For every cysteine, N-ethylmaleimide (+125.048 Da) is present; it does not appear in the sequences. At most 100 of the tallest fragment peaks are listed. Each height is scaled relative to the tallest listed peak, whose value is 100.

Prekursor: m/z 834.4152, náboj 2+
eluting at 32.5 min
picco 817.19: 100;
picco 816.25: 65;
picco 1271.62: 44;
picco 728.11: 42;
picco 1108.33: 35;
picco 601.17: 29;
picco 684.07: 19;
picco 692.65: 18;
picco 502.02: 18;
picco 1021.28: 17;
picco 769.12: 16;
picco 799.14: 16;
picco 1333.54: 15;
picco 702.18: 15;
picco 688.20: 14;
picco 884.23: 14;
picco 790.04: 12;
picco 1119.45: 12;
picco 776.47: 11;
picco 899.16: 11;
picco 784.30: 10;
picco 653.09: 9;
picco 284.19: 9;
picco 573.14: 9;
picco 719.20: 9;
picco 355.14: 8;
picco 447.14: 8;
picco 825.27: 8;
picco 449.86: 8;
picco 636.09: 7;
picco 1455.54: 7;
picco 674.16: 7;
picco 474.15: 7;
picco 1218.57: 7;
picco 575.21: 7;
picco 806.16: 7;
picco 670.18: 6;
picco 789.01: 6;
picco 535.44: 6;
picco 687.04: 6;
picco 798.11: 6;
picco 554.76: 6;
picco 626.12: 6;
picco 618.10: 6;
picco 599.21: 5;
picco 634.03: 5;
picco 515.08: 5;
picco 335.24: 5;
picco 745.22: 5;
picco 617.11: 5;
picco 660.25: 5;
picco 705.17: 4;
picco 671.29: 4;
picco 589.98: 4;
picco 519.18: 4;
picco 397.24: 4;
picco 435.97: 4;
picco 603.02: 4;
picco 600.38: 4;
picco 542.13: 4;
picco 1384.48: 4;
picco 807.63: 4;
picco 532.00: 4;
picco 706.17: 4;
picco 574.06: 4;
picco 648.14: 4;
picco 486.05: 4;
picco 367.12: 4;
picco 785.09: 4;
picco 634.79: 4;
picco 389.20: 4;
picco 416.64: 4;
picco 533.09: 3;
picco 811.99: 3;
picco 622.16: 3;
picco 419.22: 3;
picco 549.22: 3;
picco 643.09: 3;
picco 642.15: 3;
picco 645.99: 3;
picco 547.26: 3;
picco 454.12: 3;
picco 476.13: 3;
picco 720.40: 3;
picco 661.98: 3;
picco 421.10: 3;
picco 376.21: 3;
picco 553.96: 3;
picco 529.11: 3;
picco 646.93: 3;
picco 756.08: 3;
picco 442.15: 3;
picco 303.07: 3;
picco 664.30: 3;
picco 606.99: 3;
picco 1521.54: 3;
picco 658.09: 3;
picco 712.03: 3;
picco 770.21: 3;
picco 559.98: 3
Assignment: VIAIYSHDGYVDSTK - confident
Modified residues: none
Mass error: -2.6 ppm
Intensity explained: 31%
Bond coverage: 11 of 14
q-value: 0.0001
Explained peaks:
y5 549.22
y7 769.12
y8 884.23
y9 1021.28
y10 1108.33
y11 1271.62
y12 1384.48
y12(2+) 692.65
y13 1455.54
y13(2+) 728.11
b3 284.19
b4 397.24
b7 784.30
b10 1119.45
b11 1218.57
b12 1333.54
b14 1521.54
y13-18(2+) 719.20
b5-18 542.13
y7 M+1 770.21

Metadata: The digesting enzyme was trypsin. Acquisition: CID on Orbitrap Fusion Lumos. Fragment masses are of low resolution, good to about 0.5 m/z.